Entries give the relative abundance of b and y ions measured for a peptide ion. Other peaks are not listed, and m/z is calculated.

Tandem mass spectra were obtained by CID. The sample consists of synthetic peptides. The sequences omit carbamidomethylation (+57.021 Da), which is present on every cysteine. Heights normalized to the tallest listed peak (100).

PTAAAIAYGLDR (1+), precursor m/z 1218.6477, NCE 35
Mz 341.182 Int 2 <b_4>
Mz 403.230 Int 1 <y_3>
Mz 412.219 Int 17 <b_5>
Mz 460.251 Int 11 <y_4>
Mz 525.303 Int 28 <b_6>
Mz 596.340 Int 31 <b_7>
Mz 623.315 Int 12 <y_5>
Mz 694.352 Int 18 <y_6>
Mz 759.404 Int 33 <b_8>
Mz 807.436 Int 9 <y_7>
Mz 816.425 Int 18 <b_9>
Mz 878.473 Int 14 <y_8>
Mz 929.509 Int 19 <b_10>
Mz 949.510 Int 14 <y_9>
Mz 1020.547 Int 28 <y_10>
Mz 1044.536 Int 100 <b_11>
Mz 1121.595 Int 16 <y_11>

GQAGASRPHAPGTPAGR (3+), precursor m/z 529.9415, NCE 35
Mz 186.087 Int 7 <b_2>
Mz 257.124 Int 4 <b_3>
Mz 328.180 Int 10 <y_7²⁺>
Mz 363.698 Int 2 <y_8²⁺>
Mz 400.230 Int 3 <y_4>
Mz 431.718 Int 6 <b_9²⁺>
Mz 432.228 Int 1 <y_9²⁺>
Mz 467.236 Int 34 <b_10²⁺>
Mz 480.754 Int 2 <y_10²⁺>
Mz 501.278 Int 1 <y_5>
Mz 515.763 Int 2 <b_11²⁺>
Mz 558.299 Int 2 <y_6>
Mz 558.805 Int 3 <y_11²⁺>
Mz 602.321 Int 15 <y_12²⁺>
Mz 628.316 Int 2 <b_7>
Mz 637.839 Int 8 <y_13²⁺>
Mz 655.352 Int 25 <y_7>
Mz 666.350 Int 55 <y_14²⁺>
Mz 701.869 Int 100 <y_15²⁺>
Mz 726.389 Int 2 <y_8>
Mz 862.428 Int 2 <b_9>
Mz 933.465 Int 5 <b_10>

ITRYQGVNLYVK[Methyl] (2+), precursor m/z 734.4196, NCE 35
Mz 260.197 Int 24 <y_2>
Mz 360.195 Int 3 <b_6²⁺>
Mz 371.240 Int 17 <b_3>
Mz 375.231 Int 3 <y_6²⁺>
Mz 409.730 Int 1 <b_7²⁺>
Mz 423.260 Int 30 <y_3>
Mz 466.751 Int 14 <b_8²⁺>
Mz 467.771 Int 1 <y_8²⁺>
Mz 523.293 Int 39 <b_9²⁺>
Mz 534.303 Int 13 <b_4>
Mz 536.344 Int 10 <y_4>
Mz 549.303 Int 6 <y_9²⁺>
Mz 604.825 Int 31 <b_10²⁺>
Mz 627.354 Int 16 <y_10²⁺>
Mz 650.387 Int 33 <y_5>
Mz 654.359 Int 10 <b_11²⁺>
Mz 662.362 Int 28 <b_5>
Mz 677.878 Int 46 <y_11²⁺>
Mz 719.383 Int 14 <b_6>
Mz 749.456 Int 10 <y_6>
Mz 806.477 Int 51 <y_7>
Mz 818.452 Int 20 <b_7>
Mz 932.495 Int 32 <b_8>
Mz 934.536 Int 24 <y_8>
Mz 1045.579 Int 67 <b_9>
Mz 1097.599 Int 63 <y_9>
Mz 1208.642 Int 93 <b_10>
Mz 1253.700 Int 1 <y_10>
Mz 1307.711 Int 100 <b_11>